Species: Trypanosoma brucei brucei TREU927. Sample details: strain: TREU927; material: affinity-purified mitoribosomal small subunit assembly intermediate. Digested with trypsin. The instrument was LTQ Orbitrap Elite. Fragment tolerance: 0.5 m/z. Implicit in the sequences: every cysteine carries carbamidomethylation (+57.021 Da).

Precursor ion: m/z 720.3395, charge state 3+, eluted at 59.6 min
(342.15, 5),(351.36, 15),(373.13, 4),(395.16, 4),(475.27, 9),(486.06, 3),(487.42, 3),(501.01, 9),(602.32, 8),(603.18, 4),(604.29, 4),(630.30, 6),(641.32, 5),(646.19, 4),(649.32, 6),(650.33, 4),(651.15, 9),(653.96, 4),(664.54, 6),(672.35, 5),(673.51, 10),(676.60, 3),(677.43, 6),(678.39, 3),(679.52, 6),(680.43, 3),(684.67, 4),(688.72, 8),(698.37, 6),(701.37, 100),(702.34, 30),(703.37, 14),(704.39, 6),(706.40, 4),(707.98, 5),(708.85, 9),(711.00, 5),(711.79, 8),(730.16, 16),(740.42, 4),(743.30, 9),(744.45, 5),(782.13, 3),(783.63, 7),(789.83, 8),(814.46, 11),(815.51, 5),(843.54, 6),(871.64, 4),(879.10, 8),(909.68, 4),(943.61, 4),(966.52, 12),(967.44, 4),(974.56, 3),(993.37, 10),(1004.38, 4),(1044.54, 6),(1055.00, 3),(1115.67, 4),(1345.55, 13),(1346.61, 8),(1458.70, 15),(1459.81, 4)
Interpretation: EVLTCIEQAGDELPEGGWR - 90%
Mods: only the fixed ones; Elemental formula: C92H143N25O33S; Monoisotopic mass: 2158.0001 Da; Matched intensity: 53%; Bond coverage: 8 of 18; Protein match: S-adenosyl-methyltransferase mraW-like protein, putative (Tb08.28F14.650, Q57W60); Location: 286-304; Precursor neutral mass: 2157.997 Da; Order taken from the database: E1-L3, T4-A9, G10-D11, G16-W18
Marked peaks: 342.15 b3, 351.36 y6²⁺, 475.27 y4, 604.29 y5, 673.51 b12²⁺, 698.37 b6-H2O, 701.37 y6, 702.34 y6 iso1, 730.16 b13²⁺, 814.46 y7, 815.51 y7 iso1, 909.68 y16²⁺, 943.61 y8, 993.37 b18²⁺, 1044.54 b9, 1115.67 y10, 1345.55 b12, 1346.61 b12 iso1, 1458.70 b13, 1459.81 b13 iso1